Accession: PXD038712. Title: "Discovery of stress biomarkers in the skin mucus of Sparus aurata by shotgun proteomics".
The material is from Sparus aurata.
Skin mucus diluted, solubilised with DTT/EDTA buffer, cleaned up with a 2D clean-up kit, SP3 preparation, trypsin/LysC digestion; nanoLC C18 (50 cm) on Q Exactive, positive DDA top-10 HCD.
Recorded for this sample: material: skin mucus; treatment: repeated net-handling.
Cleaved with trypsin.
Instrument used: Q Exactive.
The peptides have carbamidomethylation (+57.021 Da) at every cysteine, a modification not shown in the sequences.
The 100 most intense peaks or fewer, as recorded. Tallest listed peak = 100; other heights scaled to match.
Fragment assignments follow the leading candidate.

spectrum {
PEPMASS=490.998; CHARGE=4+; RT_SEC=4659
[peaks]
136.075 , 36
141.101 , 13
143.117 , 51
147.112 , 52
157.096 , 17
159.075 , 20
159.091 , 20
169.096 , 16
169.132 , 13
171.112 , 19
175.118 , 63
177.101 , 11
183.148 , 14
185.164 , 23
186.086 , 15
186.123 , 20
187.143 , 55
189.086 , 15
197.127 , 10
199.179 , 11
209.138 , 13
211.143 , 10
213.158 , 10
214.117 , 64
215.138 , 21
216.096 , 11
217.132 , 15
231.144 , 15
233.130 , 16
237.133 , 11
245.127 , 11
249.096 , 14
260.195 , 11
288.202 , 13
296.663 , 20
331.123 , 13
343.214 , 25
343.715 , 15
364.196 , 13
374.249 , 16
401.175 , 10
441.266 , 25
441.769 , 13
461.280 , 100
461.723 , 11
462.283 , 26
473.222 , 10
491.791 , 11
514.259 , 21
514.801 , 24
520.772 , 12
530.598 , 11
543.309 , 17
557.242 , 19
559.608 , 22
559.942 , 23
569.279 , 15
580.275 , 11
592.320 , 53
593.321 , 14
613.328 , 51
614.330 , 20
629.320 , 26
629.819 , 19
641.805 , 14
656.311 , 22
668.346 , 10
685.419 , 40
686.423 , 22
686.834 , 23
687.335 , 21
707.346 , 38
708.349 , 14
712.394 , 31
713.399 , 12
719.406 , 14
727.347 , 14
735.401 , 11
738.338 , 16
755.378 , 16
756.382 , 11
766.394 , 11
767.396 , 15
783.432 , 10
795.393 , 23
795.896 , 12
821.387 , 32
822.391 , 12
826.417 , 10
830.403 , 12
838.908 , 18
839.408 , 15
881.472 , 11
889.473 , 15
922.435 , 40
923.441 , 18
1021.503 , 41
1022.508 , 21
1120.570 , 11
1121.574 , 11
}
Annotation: 175.118 y1, 374.249 y3, 461.280 y4, 231.144 y4(2+), 592.320 y5, 296.663 y5(2+), 707.346 y6, 821.387 y7, 922.435 y8, 461.723 y8(2+), 1021.503 y9, 1120.570 y10, 629.320 y11(2+), 795.393 y14(2+), 530.598 y14(3+), 838.908 y15(2+), 559.608 y15(3+), 214.117 b3, 830.403 y15-NH3(2+), 186.123 a3, 216.096 internal ASG, 331.123 internal TND, 462.283 y4 iso1, 559.942 y15(3+) iso1, 593.321 y5 iso1, 629.819 y11(2+) iso1, 708.349 y6 iso1, 795.896 y14(2+) iso1, 822.391 y7 iso1, 839.408 y15(2+) iso1, 923.441 y8 iso1, 1022.508 y9 iso1, 1121.574 y10 iso1
Call: GGVASGFQHVVTNDMSAKR
Estimated confidence: 0.99
Other contenders: none found
Calculated mass: 1959.9585 Da
Bonds covered: 13 of 18
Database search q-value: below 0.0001
Taxon: Sparus aurata
Measured neutral mass: 1959.963 Da